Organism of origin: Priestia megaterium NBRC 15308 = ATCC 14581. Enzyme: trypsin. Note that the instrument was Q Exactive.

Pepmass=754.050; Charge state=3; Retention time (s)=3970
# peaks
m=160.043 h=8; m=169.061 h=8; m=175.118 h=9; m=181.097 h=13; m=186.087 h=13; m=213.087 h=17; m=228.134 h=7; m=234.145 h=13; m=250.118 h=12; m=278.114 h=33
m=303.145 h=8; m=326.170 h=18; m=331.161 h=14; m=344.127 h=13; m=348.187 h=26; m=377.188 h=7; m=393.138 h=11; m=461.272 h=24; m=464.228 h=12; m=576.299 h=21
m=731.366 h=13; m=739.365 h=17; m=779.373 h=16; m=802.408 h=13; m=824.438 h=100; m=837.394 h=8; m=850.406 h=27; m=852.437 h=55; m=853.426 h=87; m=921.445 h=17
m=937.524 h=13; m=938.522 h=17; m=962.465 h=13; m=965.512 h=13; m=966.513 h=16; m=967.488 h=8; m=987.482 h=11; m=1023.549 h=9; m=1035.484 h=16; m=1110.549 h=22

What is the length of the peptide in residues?
Number of residues: 20.

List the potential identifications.
YRVNYGVIGQGSINYDLNSK
Confidence: 99%

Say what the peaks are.
y2	234.145
b2-NH3	303.145
y3-NH3	331.161
y3	348.187
b6²⁺	377.188
int NYD	393.138
y4	461.272
y5	576.299
y6	739.365
a7	824.438
b7	852.437
a8	937.524
b8	965.512
b8 13C	966.513
y10	1110.549

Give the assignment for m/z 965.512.
The signal at m/z 965.512 corresponds to b8, namely the first 8 residues (YRVNYGVI), charge 1+.

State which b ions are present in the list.
b6, b7 and b8.